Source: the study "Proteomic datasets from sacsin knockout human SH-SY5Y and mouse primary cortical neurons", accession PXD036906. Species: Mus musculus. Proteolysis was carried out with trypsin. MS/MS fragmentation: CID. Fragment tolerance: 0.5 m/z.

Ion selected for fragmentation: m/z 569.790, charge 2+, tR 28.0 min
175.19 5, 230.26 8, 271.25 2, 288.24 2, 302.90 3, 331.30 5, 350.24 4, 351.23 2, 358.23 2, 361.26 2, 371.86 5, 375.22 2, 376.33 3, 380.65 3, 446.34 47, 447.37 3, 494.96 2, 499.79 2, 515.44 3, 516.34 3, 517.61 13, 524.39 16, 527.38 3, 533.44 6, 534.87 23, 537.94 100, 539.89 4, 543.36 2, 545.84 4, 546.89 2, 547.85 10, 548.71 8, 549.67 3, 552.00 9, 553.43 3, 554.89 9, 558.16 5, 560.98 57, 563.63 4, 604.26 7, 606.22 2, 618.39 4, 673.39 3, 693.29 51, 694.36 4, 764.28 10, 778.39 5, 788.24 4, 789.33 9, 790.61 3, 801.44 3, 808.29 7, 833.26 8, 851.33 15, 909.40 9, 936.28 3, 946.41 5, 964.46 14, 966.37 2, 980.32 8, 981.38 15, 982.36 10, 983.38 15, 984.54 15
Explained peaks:
175.19  y1
288.24  y2
375.22  y3
606.22  y5
693.29  y6
808.29  y7
331.30  b1
446.34  b2
604.26  b4
764.28  b5
851.33  b6
964.46  b7
358.23  y3-NH3
833.26  b6-H2O
946.41  b7-H2O
560.98  parent-H2O(2+)
447.37  b2 M+1
694.36  y6 M+1
Assignment: (tmt)-TDSAC(cam)SLR
Certainty: 99%
Other candidates: none
Modified residues: a TMT 6/10/11-plex tag on the N-terminus and carbamidomethylation on C5 | Elemental formula: C42[13C]4H80N13[15N]O17S | Monoisotopic mass: 1137.5651 Da | Bond coverage: 7 of 7 | Protein's organism: Mus musculus